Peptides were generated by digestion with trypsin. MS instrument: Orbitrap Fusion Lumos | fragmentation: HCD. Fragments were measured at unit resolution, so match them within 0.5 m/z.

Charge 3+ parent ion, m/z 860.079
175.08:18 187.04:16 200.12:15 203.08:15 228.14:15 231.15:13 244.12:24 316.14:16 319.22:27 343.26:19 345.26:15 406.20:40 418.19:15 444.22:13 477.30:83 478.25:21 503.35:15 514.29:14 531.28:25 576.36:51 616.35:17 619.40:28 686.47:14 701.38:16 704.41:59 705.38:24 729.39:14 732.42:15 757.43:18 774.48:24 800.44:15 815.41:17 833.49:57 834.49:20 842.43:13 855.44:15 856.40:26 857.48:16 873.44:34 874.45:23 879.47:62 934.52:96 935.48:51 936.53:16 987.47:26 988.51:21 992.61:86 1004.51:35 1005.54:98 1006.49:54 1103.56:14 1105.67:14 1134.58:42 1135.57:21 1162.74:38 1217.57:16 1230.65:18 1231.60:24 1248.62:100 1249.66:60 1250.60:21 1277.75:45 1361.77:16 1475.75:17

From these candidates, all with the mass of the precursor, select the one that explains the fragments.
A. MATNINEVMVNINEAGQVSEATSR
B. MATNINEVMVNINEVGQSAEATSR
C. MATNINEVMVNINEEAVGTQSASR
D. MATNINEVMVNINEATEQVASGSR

Option D: MATNINEVMVNINEATEQVASGSR.

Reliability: 0.99
Assignments: y1 (175.08), b2 (203.08), y2-H2O (244.12), y3 (319.22), y4 (406.20), b4 (418.19), y5 (477.30), y5 13C (478.25), a5 or y10^2 (503.35), b5-NH3 (514.29), b5 (531.28), y6 (576.36), y7-H2O (686.47), y7 (704.41), y7 13C (705.38), y14-H2O^2 (729.39), b7-NH3 (757.43), b7 (774.48), y8-H2O (815.41), y8 (833.49), y8 13C (834.49), b8-H2O (855.44), b8-NH3 (856.40), b8-NH3 13C (857.48), b8 or b16^2 (873.44), y9 (934.52), y9 13C (935.48), b9-NH3 or y10-H2O (987.47), b9 (1004.51), y10 (1005.54), y10 13C (1006.49), b10 (1103.56), y11 (1134.58), y11 13C (1135.57), b11 (1217.57), y12-H2O (1230.65), y12-NH3 (1231.60), y12 (1248.62), y12 13C (1249.66), y13 (1361.77), y14 (1475.75)